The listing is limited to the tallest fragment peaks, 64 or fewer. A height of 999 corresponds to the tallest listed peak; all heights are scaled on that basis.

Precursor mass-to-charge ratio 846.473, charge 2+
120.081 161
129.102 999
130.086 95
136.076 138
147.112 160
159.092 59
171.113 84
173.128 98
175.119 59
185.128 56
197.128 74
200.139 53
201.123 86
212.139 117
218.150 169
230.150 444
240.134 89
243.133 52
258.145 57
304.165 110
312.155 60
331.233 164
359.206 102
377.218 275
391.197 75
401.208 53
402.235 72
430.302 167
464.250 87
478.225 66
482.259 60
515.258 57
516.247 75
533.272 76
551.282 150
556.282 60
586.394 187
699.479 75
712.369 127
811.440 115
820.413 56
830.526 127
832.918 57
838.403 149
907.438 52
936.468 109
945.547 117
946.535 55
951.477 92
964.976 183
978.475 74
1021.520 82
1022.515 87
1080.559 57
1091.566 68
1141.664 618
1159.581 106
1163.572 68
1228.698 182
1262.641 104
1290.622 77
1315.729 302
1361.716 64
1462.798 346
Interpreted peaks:
- y1, 147.112
- y2, 218.150
- y3, 331.233
- y4, 430.302
- y6, 586.394
- y7, 699.479
- y9, 945.547
- y11, 1141.664
- y12, 1228.698
- y13, 1315.729
- y14, 1462.798
- b2, 230.150
- b3, 377.218
- b4, 464.250
- b5, 551.282
- b11, 1163.572
- b12, 1262.641
- b13, 1361.716
- y1-H2O, 129.102
- y1-NH3, 130.086
- y2-H2O, 200.139
- y2-NH3, 201.123
- b2-H2O, 212.139
- b3-H2O, 359.206
- b5-H2O, 533.272
- internal LG, 171.113
- internal LA, 185.128
- internal PV, 197.128
- internal PVD, 312.155
- internal PVDML, 556.282
- imm(F), 120.081
Peptide call: TKFSSPVDMLGVVLAK, secure
Elemental formula: C77H130N18O22S; Explained intensity: 67%; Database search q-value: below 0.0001; Protein match: Nebulin (Neb, A0A571BF58); Position in protein: 4051-4066; Protein's organism: Mus musculus; Residues the ladder does not order: T1-K2, P6-V7, D8-M9

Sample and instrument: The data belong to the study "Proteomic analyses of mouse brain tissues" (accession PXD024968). Sample from Mus musculus. The digesting enzyme was trypsin. The instrument was Q Exactive HF, and the fragmentation method was HCD.